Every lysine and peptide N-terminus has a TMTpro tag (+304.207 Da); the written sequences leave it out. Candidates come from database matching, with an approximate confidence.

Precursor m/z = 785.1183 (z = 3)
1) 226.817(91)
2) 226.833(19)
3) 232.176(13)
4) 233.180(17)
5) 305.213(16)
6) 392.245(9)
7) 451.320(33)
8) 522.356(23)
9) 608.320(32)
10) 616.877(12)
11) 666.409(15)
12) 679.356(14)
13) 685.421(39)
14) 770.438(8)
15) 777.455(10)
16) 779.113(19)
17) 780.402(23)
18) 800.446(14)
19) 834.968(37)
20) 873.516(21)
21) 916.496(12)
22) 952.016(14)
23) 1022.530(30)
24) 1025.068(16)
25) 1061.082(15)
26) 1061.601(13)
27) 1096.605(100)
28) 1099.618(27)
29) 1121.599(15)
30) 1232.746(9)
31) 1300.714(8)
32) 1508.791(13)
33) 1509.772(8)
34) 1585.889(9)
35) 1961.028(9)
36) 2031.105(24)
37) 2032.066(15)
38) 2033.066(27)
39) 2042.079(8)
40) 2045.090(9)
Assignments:
| m/z | ion |
|---|---|
| 451.320 | y1 +K |
| 522.356 | y2 +A |
| 685.421 | y3 +Y |
| 800.446 | y4 +D |
| 1232.746 | y5 +K |
| 616.877 | y5++ |
| 666.409 | y6++ +V |
| 873.516 | y10++ |
| 392.245 | b1 +S |
| 608.320 | b3 +TD |
| 679.356 | b4 +A |
| 780.402 | b5 +T |
| 1022.530 | b7 +LE |
| 1121.599 | b8 +V |
| 777.455 | b9++ +K |
| 834.968 | b10++ +D |
| 916.496 | b11++ +Y |
| 952.016 | b12++ +A |
| 779.113 | precursor-H2O+++ |
| 305.213 | whole tag |
Putative IDs:
#1 STDATLEVKDYAK	65%
#2 STDATIEVKDYAK	35%
The I/L forms fit the peaks equally well.
Observed mass: 2352.333 Da

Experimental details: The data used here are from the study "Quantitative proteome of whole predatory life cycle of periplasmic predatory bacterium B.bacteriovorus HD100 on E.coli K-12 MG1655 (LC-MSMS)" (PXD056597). The biological material was derived from Bdellovibrio bacteriovorus HD100. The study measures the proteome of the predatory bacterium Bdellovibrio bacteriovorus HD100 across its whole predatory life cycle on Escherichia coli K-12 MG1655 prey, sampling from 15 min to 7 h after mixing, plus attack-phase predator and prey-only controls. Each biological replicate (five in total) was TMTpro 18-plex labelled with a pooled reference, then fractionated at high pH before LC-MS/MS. Recorded for this sample: strain: HD100 and K-12 MG1655; material: cell pellet; genotype: wild type; medium: Ca/HEPES buffer. Proteolytic enzyme: trypsin. The peptides were measured on Orbitrap Fusion Lumos.